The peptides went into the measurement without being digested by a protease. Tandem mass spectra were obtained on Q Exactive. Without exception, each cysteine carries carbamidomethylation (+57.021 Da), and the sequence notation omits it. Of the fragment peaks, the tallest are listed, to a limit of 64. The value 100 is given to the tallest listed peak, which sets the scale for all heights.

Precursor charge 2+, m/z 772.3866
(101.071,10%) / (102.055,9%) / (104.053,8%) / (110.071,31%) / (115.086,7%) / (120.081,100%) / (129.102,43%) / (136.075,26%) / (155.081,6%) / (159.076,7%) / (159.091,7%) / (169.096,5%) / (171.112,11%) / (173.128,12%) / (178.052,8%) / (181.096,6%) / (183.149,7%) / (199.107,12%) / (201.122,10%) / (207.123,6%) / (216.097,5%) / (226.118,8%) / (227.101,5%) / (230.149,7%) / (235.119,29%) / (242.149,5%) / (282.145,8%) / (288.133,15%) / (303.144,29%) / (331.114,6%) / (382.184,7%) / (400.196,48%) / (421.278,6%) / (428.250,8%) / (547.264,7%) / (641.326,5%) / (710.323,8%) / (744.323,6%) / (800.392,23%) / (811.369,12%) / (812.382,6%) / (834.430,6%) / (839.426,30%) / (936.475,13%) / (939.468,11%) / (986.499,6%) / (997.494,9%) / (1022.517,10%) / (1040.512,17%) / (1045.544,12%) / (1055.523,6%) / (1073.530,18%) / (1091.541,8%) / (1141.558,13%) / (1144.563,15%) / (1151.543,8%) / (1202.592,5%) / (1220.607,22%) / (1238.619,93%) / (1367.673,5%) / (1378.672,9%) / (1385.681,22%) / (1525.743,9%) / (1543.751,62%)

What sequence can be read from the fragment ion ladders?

The 2+ precursor at m/z 772.3866 corresponds to a neutral mass of 1542.759 Da.

With water plus a proton (19.018) as the starting point, the y ladder from the C-terminus reads:
y2 303.144: +284.126 = perhaps F + H (order unknown)
y3 400.196: +97.052 = P
y4 547.264: +147.068 = F
y5 710.323: +163.059 = Y
y6 811.369: +101.046 = T
y7 939.468: +128.099 = K
y8 1040.512: +101.044 = T
y9 1141.558: +101.046 = T
y10 1238.619: +97.061 = P
y11 1385.681: +147.062 = F
MH+ minus the last y ion: 158.08 = perhaps A + S, or G + T (order unknown)

b series read N-terminus first; origin at a proton (1.007):
b2 159.076: +158.069 = perhaps A + S, or G + T (order unknown)
b? 834.430: +675.354 = a gap, left open
b? 997.494: +163.064 = Y
b? 1144.563: +147.069 = F
b? 1378.672: +234.109 = perhaps A + Y, or F + S, or H + P (order unknown)
How far from the last b ion to MH+ minus water? 147.08 = F

From b 1378.672, y 303.144 and the neutral mass: 137.04 = H

Sequence with mass gaps: {158.069}FPTTKTYFPHF.

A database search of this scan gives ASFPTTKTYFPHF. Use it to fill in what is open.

AS accounts for the 158.069 gap (calc. 158.069).
Total: 1542.751 Da calculated, 1542.759 Da from the precursor.

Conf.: 0.90
Marked peaks: 303.144 -> y2; 400.196 -> y3; 547.264 -> y4; 710.323 -> y5; 811.369 -> y6; 939.468 -> y7; 1040.512 -> y8; 1141.558 -> y9; 1238.619 -> y10; 1385.681 -> y11; 159.076 -> b2; 834.430 -> b8; 997.494 -> b9; 1144.563 -> b10; 1378.672 -> b12; 382.184 -> y3-18; 1220.607 -> y10-18; 1367.673 -> y11-18; 288.133 -> b3-18; 1543.751 -> prec; 171.112 -> internal PT-28; 181.096 -> internal PT-18; 199.107 -> internal PT; 207.123 -> internal PH-28; 230.149 -> internal TK; 235.119 -> internal PH; 428.250 -> internal PTTK; 110.071 -> imm(H); 120.081 -> imm(F); 136.075 -> imm(Y)